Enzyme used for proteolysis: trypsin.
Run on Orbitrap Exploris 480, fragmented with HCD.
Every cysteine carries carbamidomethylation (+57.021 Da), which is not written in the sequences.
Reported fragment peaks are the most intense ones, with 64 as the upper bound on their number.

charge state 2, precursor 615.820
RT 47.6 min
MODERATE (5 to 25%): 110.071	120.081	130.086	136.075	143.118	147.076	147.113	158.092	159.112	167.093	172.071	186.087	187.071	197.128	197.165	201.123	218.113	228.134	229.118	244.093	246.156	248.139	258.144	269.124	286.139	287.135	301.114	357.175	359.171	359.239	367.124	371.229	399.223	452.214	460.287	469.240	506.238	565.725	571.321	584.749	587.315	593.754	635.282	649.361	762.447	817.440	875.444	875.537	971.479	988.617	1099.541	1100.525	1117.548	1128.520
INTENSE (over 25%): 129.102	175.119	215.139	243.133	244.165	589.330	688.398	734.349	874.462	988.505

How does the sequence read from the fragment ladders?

Precursor record: m/z 615.820 | charge 2+ | neutral mass 1229.625 Da.

The y-ion series, read from the C-terminus, with a start of 19.018 (water plus a proton):
y1 175.119: +156.101 = R
y2 246.156: +71.037 = A
y3 359.239: +113.083 = L/I
y4 460.287: +101.048 = T
y5 589.330: +129.043 = E
y6 688.398: +99.068 = V
y7 817.440: +129.042 = E
y8 874.462: +57.022 = G
y9 988.505: +114.043 = N
y10 1117.548: +129.043 = E
Step from the final y ion to the whole peptide (MH+): 113.08 = L/I

The b series goes from the N-terminus, and its starting value is a proton (1.007):
b2 243.133: +242.126 = maybe E + L/I, or K + N; order not shown
b3 357.175: +114.042 = N

With a calculated mass of 1229.625 Da, LENGEVETIAR is the matched peptide. These steps cannot tell L from I.

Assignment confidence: almost certain
Fragment ions: y1-NH3+ (158.092), internal NG (172.071), y1+ (175.119), internal GE (187.071), internal EV-CO (201.123), a2+ (215.139), internal EV (229.118), b2+ (243.133), internal EN (244.093), y2+ (246.156), internal GEV (286.139), internal ENG (301.114), b3+ (357.175), y3+ (359.239), y4+ (460.287), y5-H2O+ (571.321), y5+ (589.330), y6+ (688.398), y7+ (817.440), y8+ (874.462), y9-NH3+ (971.479), y9+ (988.505), y10-H2O+ (1099.541), y10-NH3+ (1100.525), y10+ (1117.548)